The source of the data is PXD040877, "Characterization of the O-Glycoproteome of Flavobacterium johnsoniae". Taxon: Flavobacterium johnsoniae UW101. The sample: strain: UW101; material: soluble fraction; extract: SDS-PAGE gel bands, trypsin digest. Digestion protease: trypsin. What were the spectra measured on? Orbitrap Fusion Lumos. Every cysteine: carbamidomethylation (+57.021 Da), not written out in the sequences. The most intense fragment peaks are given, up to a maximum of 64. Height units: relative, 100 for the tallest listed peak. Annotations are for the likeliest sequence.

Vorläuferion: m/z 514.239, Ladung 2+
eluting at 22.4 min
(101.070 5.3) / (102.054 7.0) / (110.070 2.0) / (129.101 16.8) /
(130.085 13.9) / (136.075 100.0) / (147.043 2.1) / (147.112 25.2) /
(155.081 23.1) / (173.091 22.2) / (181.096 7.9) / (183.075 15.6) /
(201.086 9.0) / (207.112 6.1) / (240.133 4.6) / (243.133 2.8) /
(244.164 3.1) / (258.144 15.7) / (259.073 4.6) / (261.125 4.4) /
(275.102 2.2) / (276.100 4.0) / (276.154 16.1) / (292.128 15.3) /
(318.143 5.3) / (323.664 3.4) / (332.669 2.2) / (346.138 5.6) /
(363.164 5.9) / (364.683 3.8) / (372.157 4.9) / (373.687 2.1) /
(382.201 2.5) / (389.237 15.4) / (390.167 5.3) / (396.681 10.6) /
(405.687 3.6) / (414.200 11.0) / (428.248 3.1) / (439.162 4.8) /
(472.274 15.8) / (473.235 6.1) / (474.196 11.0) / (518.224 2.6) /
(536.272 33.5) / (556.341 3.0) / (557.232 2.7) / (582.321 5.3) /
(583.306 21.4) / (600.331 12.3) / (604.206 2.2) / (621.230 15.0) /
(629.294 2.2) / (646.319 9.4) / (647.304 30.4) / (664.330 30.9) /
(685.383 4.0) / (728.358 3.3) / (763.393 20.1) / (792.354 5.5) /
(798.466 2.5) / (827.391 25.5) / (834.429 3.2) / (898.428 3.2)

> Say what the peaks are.
147.112: y1 +K
276.154: y2 +E
389.237: y3 +L
536.272: y4 +M[+15.9949]
664.330: y5 +Q
332.669: y5++
827.391: y6 +Y
414.200: y6++
898.428: y7 +A
201.086: b2 +EA
129.101: y1-H2O
130.085: y1-NH3
258.144: y2-H2O
472.274: y4-CH4SO
600.331: y5-CH4SO
646.319: y5-H2O
647.304: y5-NH3
323.664: y5-H2O++
763.393: y6-CH4SO
382.201: y6-CH4SO++
405.687: y6-NH3++
834.429: y7-CH4SO
183.075: b2-H2O
346.138: b3-H2O
474.196: b4-H2O
621.230: b5-H2O
102.054: a1
173.091: a2
243.133: LE internal
261.125: M[+15.9949]L internal
276.100: QM[+15.9949] internal
292.128: YQ internal
363.164: AYQ internal
372.157: M[+15.9949]LE-H2O internal
390.167: M[+15.9949]LE internal
439.162: YQM[+15.9949] internal
518.224: QM[+15.9949]LE internal
101.070: immonium Q
136.075: immonium Y

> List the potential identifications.
EAYQM[+15.9949]LEK (99%)